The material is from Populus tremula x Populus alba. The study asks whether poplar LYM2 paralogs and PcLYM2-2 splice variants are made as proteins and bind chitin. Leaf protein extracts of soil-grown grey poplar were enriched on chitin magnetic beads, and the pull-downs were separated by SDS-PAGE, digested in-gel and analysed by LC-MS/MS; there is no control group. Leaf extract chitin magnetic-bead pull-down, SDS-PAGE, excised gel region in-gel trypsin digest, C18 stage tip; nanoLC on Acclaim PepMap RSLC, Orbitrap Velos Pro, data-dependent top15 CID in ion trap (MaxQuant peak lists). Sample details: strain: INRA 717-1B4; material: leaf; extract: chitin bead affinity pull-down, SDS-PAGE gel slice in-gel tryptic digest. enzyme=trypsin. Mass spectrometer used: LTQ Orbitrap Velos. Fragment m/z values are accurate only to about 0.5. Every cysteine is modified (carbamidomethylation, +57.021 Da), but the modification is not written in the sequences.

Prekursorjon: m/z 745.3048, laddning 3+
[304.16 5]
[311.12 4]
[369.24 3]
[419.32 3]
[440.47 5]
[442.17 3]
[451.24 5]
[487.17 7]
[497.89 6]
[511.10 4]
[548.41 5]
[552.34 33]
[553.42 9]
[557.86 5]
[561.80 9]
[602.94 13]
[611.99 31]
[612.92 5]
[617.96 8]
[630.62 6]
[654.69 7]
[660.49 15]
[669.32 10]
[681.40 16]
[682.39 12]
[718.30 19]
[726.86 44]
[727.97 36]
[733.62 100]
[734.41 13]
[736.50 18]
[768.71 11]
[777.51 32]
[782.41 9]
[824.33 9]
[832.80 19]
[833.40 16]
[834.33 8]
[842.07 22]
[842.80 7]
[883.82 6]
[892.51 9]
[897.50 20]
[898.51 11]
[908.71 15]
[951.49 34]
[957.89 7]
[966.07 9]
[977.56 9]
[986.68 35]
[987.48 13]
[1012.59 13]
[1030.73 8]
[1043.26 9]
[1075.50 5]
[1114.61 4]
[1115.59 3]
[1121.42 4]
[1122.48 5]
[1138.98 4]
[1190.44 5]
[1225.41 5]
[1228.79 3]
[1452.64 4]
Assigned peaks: 304.16 is y2 | 419.32 is b4 | 451.24 is y3 | 552.34 is y4 | 553.42 is y4 13C | 602.94 is b12-H2O^2 | 611.99 is b12^2 | 660.49 is b13-H2O^2 | 669.32 is b13^2 | 681.40 is y5 | 726.86 is b14^2 | 777.51 is b15^2 or b7 | 782.41 is y6 | 842.07 is b16^2 | 892.51 is b17^2 | 897.50 is y7 | 898.51 is y7 13C | 908.71 is y16^2 | 957.89 is y17^2 | 966.07 is b18^2 | 977.56 is y18-H2O^2 | 986.68 is y18^2 | 1012.59 is y8 | 1030.73 is b19^2 | 1121.42 is b11 | 1452.64 is b14
Best match: DFGVKDDGGDDTDDTETFER [very strong]
Calculated mass: 2232.8931 Da
Precursor error: -0.2 ppm
Explained intensity: 47%
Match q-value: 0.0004
Precursor neutral mass: 2232.893 Da